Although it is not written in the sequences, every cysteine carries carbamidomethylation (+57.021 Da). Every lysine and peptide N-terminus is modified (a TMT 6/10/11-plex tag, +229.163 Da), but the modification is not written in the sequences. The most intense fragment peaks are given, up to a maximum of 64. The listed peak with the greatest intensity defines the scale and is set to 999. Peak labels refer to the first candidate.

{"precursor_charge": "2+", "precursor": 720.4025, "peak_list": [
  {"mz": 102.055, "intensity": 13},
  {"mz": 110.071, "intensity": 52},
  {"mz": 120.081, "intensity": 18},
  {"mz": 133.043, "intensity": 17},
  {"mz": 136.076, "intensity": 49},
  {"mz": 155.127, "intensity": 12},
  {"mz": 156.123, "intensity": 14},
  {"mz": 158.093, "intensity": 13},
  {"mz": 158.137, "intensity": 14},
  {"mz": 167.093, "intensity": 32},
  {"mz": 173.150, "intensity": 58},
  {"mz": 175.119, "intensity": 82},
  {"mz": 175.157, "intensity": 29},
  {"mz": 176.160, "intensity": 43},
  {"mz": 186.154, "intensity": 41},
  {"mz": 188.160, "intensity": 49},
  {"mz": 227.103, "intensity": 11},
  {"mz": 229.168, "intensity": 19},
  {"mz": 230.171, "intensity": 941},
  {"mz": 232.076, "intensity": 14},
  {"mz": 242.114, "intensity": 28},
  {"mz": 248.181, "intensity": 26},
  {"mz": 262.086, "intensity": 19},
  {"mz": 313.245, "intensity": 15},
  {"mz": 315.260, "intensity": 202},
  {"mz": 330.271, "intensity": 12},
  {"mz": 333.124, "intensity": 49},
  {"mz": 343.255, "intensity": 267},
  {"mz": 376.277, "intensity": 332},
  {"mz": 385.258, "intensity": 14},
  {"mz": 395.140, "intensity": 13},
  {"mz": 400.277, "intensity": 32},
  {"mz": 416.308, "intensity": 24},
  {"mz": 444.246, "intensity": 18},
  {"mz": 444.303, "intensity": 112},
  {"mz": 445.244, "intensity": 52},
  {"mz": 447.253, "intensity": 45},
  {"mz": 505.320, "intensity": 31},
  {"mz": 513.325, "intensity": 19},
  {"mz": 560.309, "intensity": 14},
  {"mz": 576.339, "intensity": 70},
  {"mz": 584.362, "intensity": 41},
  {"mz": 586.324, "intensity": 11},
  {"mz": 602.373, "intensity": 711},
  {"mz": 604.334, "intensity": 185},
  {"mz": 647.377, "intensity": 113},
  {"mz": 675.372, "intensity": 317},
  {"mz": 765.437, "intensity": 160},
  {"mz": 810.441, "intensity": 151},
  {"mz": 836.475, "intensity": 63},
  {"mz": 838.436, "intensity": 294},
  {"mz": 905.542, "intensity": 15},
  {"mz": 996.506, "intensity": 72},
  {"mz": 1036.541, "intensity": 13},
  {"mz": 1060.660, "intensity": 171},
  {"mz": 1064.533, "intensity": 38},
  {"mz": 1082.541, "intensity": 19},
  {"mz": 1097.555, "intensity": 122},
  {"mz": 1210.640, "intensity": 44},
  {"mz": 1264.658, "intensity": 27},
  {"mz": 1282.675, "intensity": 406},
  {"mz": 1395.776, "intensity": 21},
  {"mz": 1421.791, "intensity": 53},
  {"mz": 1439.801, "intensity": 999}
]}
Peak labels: {"y1": 376.277, "y2": 505.320, "y3": 602.373, "y4": 765.437, "y5": 836.475, "y6": 996.506, "y7": 1097.555, "b1": 343.255, "b2": 444.303, "b3": 604.334, "b4": 675.372, "b5": 838.436, "b7": 1064.533, "y3-H2O": 584.362, "b3-H2O": 586.324, "a1": 315.260, "a2": 416.308, "a3": 576.339, "a4": 647.377, "a5": 810.441, "a7": 1036.541, "p": 1439.801, "internal PE": 227.103, "internal CA": 232.076, "internal TC": 262.086, "internal TCA": 333.124, "internal CAY": 395.140, "imm(E)": 102.055, "imm(C(cam))": 133.043, "imm(Y)": 136.076, "cleaved tag": 230.171}
Putative peptide: LTCAYPEK [99%]
Modified residues: only the fixed ones; Calculated monoisotopic mass: 1438.7896 Da; Share of listed intensity explained: 78%; Backbone bonds with an ion: 7 of 7; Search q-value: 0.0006; Protein's organism: Homo sapiens; Stretches of unproven order: none

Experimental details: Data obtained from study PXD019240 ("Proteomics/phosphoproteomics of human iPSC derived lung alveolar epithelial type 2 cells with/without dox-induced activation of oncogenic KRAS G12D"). Species sampled: Homo sapiens. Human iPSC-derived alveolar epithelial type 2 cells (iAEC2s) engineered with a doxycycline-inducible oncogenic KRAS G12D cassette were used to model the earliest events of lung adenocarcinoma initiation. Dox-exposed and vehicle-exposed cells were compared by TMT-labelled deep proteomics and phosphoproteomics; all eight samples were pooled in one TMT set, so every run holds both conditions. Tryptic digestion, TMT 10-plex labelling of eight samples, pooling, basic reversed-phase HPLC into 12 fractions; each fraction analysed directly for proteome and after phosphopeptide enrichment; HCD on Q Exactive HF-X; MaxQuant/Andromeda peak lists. Experimental condition: strain: iPSC line with NKX2-1 GFP and SFTPC tdTomato reporters; material: iPSC-derived alveolar epithelial type 2 cells; genotype: doxycycline-inducible KRAS G12D in AAVS1; extract: whole proteome; tmt mix: doxycycline vs vehicle. Digestion protease: trypsin. MS/MS acquired on Q Exactive HF-X. These are deconvoluted peaks, so an ion of higher charge, the precursor included, can appear at its 1+ m/z.